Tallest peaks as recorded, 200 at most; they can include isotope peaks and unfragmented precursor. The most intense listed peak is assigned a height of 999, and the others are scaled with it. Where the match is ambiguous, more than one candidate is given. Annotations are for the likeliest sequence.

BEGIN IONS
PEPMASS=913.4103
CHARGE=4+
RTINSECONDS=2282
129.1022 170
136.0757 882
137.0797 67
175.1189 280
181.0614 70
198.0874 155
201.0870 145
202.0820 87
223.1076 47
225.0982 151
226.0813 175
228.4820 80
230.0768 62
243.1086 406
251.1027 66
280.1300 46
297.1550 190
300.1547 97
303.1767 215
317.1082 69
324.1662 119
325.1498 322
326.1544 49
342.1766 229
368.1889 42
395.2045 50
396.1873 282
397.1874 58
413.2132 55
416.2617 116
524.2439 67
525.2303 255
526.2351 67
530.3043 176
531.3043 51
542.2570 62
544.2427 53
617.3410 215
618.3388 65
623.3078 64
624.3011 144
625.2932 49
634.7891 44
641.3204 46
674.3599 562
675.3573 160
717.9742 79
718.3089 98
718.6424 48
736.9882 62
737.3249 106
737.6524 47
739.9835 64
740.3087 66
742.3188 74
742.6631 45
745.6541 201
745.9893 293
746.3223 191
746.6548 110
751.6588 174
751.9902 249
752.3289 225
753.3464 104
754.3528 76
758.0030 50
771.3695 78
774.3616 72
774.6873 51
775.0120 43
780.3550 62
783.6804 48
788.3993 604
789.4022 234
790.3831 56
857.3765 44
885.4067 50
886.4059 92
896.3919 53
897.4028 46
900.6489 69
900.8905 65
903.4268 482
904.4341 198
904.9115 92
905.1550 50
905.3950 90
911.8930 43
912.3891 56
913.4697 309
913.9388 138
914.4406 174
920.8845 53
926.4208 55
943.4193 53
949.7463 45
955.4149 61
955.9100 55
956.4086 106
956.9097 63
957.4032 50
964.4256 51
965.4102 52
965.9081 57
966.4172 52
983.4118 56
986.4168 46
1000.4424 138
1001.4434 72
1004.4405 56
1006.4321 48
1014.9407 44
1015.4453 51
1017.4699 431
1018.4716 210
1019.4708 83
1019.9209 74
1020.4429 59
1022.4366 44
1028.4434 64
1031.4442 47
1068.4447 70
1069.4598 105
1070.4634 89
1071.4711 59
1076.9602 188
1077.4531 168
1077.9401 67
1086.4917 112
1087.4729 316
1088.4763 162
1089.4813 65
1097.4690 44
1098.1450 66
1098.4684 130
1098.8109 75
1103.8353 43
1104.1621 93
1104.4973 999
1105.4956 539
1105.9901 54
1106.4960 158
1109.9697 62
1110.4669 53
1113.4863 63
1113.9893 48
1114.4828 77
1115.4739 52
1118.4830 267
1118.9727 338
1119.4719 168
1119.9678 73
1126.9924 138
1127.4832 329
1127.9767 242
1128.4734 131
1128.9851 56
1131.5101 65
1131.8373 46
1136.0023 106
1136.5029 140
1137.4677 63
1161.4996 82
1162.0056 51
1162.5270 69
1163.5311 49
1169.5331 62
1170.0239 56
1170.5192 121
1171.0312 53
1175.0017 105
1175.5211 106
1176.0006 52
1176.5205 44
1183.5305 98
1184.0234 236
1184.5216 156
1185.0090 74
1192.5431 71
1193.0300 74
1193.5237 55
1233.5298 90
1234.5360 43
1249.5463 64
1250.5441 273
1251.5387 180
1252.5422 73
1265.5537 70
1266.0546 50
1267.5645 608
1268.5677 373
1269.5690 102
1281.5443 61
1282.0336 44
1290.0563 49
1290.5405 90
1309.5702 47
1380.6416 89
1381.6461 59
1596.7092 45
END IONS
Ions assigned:
* 175.12 = y1
* 303.18 = y2
* 416.26 = y3
* 530.30 = y4
* 617.34 = y5
* 674.36 = y6
* 788.40 = y7
* 903.43 = y8
* 1017.47 = y9
* 1104.50 = y10
* 1267.56 = y11
* 1380.64 = y12
* 1290.06 = y23^2+
* 243.11 = b2
* 342.18 = b3
* 413.21 = b4
* 542.26 = b5
* 641.32 = b6
* 1028.44 = b19^2+
* 1192.54 = b22^2+
* 771.37 = y7-NH3
* 886.41 = y8-NH3
* 1000.44 = y9-NH3
* 1086.49 = y10-H2O
* 1087.47 = y10-NH3
* 544.24 = y10-NH3^2+
* 1249.55 = y11-H2O
* 1250.54 = y11-NH3
* 1281.54 = y23-NH3^2+
* 225.10 = b2-H2O
* 226.08 = b2-NH3
* 324.17 = b3-H2O
* 325.15 = b3-NH3
* 395.20 = b4-H2O
* 396.19 = b4-NH3
* 524.24 = b5-H2O
* 525.23 = b5-NH3
* 623.31 = b6-H2O
* 624.30 = b6-NH3
* 753.35 = b7-NH3
* 926.42 = b9-H2O
* 1169.53 = b11-NH3
* 955.41 = b18-NH3^2+
* 1076.96 = b20-NH3^2+
* 1126.99 = b21-H2O^2+
* 1127.48 = b21-NH3^2+
* 1183.53 = b22-H2O^2+
* 1184.02 = b22-NH3^2+
* 1265.55 = b23-NH3^2+
* 201.09 = internal AE
* 202.08 = internal SN
* 223.11 = internal YS-CO
* 230.08 = internal DN
* 251.10 = internal YS
* 300.15 = internal VAE
* 317.11 = internal SND
* 136.08 = imm. Y
* 137.08 = imm. Y isotope
* 326.15 = b3-NH3 isotope
* 397.19 = b4-NH3 isotope
* 526.24 = b5-NH3 isotope
* 531.30 = y4 isotope
* 618.34 = y5 isotope
* 675.36 = y6 isotope
* 754.35 = b7-NH3 isotope
* 789.40 = y7 isotope
* 904.43 = y8 isotope
* 955.91 = b18-NH3^2+ isotope
* 956.41 = b18-NH3^2+ 2nd isotope
* 956.91 = b18-NH3^2+ 3rd isotope
* 1001.44 = y9-NH3 isotope
* 1018.47 = y9 isotope
* 1019.47 = y9 2nd isotope
* 1077.45 = b20-NH3^2+ isotope
* 1088.48 = y10-NH3 isotope
* 1089.48 = y10-NH3 2nd isotope
* 1105.50 = y10 isotope
* 1106.50 = y10 2nd isotope
* 1127.98 = b21-NH3^2+ isotope
* 1128.47 = b21-NH3^2+ 2nd isotope
* 1184.52 = b22-NH3^2+ isotope
* 1251.54 = y11-NH3 isotope
* 1252.54 = y11-NH3 2nd isotope
* 1266.05 = b23-NH3^2+ isotope
* 1268.57 = y11 isotope
* 1269.57 = y11 2nd isotope
* 1381.65 = y12 isotope
Top hit: QNVAEVESSKNASEDNHSENTLYSNDNGSNLQR, secure, 99%
Theoretical neutral mass: 3649.6113 Da
Precursor mass error: +0.2 ppm
Explained intensity: 62%
Taxon: Homo sapiens
Neutral mass: 3649.612 Da
Order not fixed by the main ion series: Q1-N2, E7-K10, N11-E19, N20-T21

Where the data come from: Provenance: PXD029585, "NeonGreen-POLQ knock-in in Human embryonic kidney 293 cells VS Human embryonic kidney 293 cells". The sample analysed here came from Homo sapiens. Recorded for this sample: strain: HEK-293T; material: nuclear extract; extract: mNeonGreen-Trap immunoprecipitation. Enzyme used for proteolysis: trypsin. The measurements used Orbitrap Exploris 480 as the mass spectrometer and HCD for fragmentation.